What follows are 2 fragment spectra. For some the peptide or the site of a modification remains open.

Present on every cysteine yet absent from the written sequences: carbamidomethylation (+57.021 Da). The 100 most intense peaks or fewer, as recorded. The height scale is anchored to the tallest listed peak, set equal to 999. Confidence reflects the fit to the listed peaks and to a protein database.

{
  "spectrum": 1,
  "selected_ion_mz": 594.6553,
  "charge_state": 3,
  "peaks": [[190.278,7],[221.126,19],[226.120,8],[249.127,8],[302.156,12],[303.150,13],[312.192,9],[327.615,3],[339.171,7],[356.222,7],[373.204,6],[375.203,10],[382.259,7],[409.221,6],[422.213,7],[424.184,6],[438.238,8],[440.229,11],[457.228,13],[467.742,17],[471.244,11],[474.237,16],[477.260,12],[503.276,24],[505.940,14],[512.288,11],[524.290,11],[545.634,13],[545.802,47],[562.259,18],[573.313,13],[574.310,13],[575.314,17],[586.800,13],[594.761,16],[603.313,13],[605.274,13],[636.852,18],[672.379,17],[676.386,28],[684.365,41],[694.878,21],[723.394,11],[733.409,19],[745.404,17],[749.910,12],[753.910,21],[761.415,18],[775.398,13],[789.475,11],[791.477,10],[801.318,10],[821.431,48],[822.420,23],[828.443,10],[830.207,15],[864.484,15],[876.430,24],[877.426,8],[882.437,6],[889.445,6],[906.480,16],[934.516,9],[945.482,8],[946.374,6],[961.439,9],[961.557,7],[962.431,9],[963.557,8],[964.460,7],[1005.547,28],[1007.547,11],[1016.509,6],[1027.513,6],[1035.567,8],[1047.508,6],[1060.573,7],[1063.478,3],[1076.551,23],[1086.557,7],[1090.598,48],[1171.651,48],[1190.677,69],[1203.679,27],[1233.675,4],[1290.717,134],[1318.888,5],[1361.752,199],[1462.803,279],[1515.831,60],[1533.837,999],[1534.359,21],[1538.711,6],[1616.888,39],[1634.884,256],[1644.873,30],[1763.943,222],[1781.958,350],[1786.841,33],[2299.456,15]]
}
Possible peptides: {"FTATASLGVIHK[+86.0368]GHEK": "good, 85%", "none of these": "speculative, 15%"}
Matched intensity: 68%; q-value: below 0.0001; Taxon: Mus musculus; Precursor neutral mass: 1780.944 Da
Assigned peaks: 221.126: a2, 249.127: b2, 409.221: int HK[+86.0368]G, 474.237: b5-H2O, 545.634: y15^3+, 545.802: y9^2+, 636.852: y11-H2O^2+, 672.379: y12-H2O^2+, 684.365: y5, 723.394: y13-NH3^2+, 753.910: b14^2+, 821.431: y6, 934.516: y7, 1090.598: y9, 1203.679: y10, 1290.717: y11, 1361.752: y12, 1462.803: y13, 1515.831: y14-H2O, 1533.837: y14, 1616.888: y15-H2O, 1634.884: y15, 1781.958: parent

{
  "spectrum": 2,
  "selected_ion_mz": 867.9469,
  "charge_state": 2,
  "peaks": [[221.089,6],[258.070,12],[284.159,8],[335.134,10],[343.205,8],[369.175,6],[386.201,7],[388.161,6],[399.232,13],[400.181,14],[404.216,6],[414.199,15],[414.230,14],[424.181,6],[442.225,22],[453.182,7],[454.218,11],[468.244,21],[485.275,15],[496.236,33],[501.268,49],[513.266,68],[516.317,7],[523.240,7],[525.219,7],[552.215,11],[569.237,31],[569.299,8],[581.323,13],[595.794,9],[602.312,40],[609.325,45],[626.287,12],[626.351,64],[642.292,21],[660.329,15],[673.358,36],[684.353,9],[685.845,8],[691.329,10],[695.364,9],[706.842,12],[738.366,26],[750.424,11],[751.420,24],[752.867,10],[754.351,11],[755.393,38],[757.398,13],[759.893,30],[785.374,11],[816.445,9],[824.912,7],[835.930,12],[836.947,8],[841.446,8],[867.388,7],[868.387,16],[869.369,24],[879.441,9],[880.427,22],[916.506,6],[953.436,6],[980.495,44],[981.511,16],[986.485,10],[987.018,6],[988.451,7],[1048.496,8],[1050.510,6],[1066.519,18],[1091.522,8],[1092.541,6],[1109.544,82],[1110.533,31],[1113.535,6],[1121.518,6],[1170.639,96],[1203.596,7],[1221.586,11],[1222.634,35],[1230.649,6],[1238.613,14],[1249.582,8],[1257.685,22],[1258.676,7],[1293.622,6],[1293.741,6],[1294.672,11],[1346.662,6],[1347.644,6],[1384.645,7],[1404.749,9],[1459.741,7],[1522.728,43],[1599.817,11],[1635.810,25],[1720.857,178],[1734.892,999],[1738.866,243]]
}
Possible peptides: {"VLDNAIETEK[+86.0368]M[+15.9949]IEK": "speculative, 35%", "VLDNAIETEKM[+15.9949]IEK[+86.0368]": "speculative, 5%", "none of these": "tentative, 60%"}
The site of the modification is ambiguous.
Precursor neutral mass: 1733.879 Da
Assigned peaks (first sequence): 442.225: b4, 496.236: b5-NH3, 513.266: b5, 609.325: b6-NH3, 626.351: b6, 738.366: b7-NH3, 752.867: y12-H2O^2+, 755.393: b7, 879.441: y6, 980.495: y7, 1091.522: y8-H2O, 1109.544: y8, 1459.741: b12, 1522.728: y12, 1635.810: y13

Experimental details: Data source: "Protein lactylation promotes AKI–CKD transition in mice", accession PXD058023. Material from Mus musculus was analysed. The peptides come from proteins digested with trypsin. Mass spectrometer used: timsTOF Pro. Processing: isotope clusters collapsed and converted to charge 1; other peaks left as measured.